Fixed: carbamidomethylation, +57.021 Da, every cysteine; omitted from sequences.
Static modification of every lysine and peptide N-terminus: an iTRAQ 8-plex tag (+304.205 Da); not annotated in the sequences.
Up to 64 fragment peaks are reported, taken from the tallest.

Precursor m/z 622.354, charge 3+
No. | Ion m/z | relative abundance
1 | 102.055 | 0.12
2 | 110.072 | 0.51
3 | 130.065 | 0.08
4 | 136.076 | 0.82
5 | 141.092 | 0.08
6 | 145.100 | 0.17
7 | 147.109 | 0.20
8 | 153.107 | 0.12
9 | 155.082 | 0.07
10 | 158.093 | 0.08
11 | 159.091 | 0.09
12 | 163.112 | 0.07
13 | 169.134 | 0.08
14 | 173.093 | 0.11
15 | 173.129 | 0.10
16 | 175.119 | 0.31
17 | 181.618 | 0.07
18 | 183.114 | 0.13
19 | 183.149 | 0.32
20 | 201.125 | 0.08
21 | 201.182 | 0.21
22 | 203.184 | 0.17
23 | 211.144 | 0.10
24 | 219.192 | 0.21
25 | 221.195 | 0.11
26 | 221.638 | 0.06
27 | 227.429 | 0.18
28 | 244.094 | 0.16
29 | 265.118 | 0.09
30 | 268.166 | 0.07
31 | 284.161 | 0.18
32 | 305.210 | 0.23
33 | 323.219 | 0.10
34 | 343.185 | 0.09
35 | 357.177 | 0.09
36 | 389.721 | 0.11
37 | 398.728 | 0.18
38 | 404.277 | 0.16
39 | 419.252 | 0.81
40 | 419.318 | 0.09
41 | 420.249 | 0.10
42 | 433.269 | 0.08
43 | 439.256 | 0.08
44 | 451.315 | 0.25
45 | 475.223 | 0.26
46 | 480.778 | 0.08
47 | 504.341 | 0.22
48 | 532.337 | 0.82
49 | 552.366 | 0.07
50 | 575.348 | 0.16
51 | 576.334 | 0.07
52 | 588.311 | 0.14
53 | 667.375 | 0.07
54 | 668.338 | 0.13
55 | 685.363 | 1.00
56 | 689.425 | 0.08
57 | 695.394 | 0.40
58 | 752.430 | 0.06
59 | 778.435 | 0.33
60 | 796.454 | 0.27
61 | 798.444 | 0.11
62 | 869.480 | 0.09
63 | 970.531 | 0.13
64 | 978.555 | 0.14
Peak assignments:
- y1, 175.119
- y4, 475.223
- y5, 588.311
- y6, 685.363
- y6^2+, 343.185
- y7, 798.444
- y8, 869.480
- y9, 970.531
- b1, 419.252
- b2, 532.337
- b3, 695.394
- b4, 796.454
- y1-NH3, 158.093
- y6-NH3, 668.338
- b4-H2O, 778.435
- b6-H2O, 978.555
- a2, 504.341
- internal TA-H2O, 155.082
- internal TA, 173.093
- internal TV-CO, 173.129
- internal TV-H2O, 183.114
- internal LP-CO, 183.149
- internal TV, 201.125
- internal LP, 211.144
- internal NE, 244.094
- internal YT, 265.118
- internal PIG, 268.166
- imm. E, 102.055
- imm. Y, 136.076
- cleaved tag, 305.210
Candidate: NIYTVTALPIGNER, 0.99
Molecular formula: C76[13C]7H137N22[15N]O25; Calculated monoisotopic mass: 1864.0361 Da; Backbone bonds with an ion: 11 of 13; Observed mass: 1864.040 Da

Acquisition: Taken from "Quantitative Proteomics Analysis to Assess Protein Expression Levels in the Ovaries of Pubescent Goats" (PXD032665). Sample: Capra hircus. Recorded for this sample: strain: Anhui white goat; material: ovary; itraq mix: prepubertal and pubertal ovaries. Proteolytic enzyme: trypsin. Acquisition instrument: Q Exactive HF.